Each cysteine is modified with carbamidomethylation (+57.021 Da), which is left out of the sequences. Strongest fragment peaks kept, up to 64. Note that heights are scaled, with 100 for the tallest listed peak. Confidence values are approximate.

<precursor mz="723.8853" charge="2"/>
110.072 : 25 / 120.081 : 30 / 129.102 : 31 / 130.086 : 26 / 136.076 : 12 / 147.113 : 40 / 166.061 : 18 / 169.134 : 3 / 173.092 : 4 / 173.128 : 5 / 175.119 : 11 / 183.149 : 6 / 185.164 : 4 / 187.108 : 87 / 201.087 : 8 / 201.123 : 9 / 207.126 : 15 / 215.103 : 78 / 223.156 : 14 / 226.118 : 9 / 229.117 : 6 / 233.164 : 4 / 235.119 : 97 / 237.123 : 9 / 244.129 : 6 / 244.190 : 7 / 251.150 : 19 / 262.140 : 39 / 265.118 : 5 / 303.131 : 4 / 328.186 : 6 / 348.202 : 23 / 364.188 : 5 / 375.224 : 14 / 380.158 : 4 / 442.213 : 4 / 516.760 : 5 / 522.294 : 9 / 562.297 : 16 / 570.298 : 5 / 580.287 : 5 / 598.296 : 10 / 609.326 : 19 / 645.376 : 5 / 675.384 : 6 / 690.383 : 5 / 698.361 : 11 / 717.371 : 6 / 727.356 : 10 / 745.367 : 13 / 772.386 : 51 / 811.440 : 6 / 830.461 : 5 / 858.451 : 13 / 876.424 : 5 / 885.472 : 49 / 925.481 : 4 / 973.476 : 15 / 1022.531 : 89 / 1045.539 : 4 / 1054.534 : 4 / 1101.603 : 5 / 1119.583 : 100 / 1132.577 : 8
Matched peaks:
1119.583  y9
235.119  int PH
1022.531  y8
187.108  a2
215.103  b2
772.386  y6
885.472  y7
147.113  y1
262.140  y2
129.102  y1-H2O
120.081  immonium F
130.086  y1-NH3
110.072  immonium H
348.202  int LPH
251.150  int HI
609.326  y5
562.297  b5
207.126  int PH-CO
223.156  int HI-CO
375.224  y3
745.367  int PHIYSF
136.076  immonium Y
598.296  int PHIYS
522.294  y4
201.123  int LD-CO
675.384  b6
244.129  y2-H2O
328.186  b3
229.117  int LD
364.188  int IYS
925.481  b8
1054.534  b9-H2O
Candidate: DVLPHIYSFLDK
Est. probability: 99%
PTMs: none
Formula: C69H103N15O19
Calculated monoisotopic mass: 1445.7555 Da
Precursor error: +0.4 ppm
Intensity explained: 81%

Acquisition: Organisms in this study: Spodoptera frugiperda and Trichoplusia ni. The sample: strain: Sf21; material: cells; extract: tryptic peptides, high pH reversed-phase prefractionated; method: MaxQuant Andromeda peak list, HCD FTMS. Peptides were produced with trypsin as the protease. Where isotope peaks gave a fragment's charge, it was converted to its singly charged m/z.